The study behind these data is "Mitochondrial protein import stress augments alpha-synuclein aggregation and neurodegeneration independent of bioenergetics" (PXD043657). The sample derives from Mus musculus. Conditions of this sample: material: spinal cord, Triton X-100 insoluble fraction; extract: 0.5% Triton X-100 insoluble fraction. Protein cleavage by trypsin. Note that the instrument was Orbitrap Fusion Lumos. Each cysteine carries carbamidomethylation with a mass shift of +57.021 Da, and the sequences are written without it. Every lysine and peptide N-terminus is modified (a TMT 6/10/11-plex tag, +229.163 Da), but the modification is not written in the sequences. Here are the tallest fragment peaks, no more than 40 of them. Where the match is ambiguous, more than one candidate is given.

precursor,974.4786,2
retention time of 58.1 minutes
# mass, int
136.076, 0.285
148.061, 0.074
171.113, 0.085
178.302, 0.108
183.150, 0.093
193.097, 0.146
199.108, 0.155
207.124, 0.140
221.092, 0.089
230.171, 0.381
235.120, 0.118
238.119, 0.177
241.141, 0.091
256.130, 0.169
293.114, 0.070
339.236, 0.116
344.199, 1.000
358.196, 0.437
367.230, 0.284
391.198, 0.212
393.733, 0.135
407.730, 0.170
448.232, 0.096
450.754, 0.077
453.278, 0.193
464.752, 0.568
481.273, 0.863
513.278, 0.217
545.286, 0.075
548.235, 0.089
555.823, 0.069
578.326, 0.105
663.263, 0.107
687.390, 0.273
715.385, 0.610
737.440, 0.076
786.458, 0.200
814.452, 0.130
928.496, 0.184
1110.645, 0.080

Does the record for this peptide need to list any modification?
No.

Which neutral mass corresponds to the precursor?
1946.943 Da, the result of (m/z minus 1.00728) times 2.

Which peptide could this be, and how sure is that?
HNPHVNPLPTGYEDE
Confidence in the match: firm

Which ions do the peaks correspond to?
481.273	b2
715.385	b4
230.171	whole tag
136.076	immonium Y
367.230	b1
687.390	a4
513.278	b7++
786.458	a5
453.278	a2
928.496	b6
238.119	internal PTG-H2O
256.130	internal PTG
814.452	b5
339.236	a1
663.263	internal PTGYED
578.326	b3
448.232	internal NPHV
548.235	internal PTGYE
545.286	internal PHVNP
148.061	y1

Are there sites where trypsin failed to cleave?
No.

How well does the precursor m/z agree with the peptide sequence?
The calculated m/z equals 974.4735; accordingly, the error equals +5.2 ppm.